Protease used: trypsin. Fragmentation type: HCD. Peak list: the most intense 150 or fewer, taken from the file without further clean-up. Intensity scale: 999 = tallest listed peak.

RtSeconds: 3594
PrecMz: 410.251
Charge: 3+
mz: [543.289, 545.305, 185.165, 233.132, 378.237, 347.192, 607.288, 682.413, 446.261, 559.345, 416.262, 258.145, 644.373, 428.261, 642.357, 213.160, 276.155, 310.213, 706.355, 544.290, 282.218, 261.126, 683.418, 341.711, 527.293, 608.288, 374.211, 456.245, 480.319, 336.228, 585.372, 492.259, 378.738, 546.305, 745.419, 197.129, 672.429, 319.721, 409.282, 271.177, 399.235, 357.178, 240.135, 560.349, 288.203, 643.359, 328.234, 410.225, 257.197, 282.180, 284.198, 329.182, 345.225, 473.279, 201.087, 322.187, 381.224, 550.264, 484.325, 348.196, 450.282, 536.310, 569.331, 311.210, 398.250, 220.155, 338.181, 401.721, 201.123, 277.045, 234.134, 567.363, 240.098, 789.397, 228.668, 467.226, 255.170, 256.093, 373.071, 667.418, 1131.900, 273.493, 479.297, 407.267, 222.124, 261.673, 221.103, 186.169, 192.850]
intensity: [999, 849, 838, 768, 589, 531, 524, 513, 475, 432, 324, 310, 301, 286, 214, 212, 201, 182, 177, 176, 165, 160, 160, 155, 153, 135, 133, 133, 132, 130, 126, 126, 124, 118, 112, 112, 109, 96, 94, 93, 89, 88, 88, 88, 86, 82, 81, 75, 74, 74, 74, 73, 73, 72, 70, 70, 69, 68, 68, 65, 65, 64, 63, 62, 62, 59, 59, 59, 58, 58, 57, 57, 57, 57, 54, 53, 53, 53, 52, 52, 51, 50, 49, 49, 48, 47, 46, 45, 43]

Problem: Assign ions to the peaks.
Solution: {"545.305": "y4", "416.262": "y3", "644.373": "y5", "527.293": "y4-18", "585.372": "b6", "546.305": "y4+i", "745.419": "y6", "271.177": "y2-17", "399.235": "y3-17", "288.203": "y2", "257.197": "b2", "484.325": "b5", "398.250": "y3-18", "567.363": "b6-18", "667.418": "b7-17"}

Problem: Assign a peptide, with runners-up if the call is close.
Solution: KKGVATVEQLR (confidence 0.99)
Further peaks fit a co-eluting peptide: M[Oxidation]LIVAEK, 2+, precursor 410.24. Ions: b2 261.126, y2 276.155, y3 347.192, b3 374.211, y4 446.261, b4 473.279, y5 559.345, y6 672.429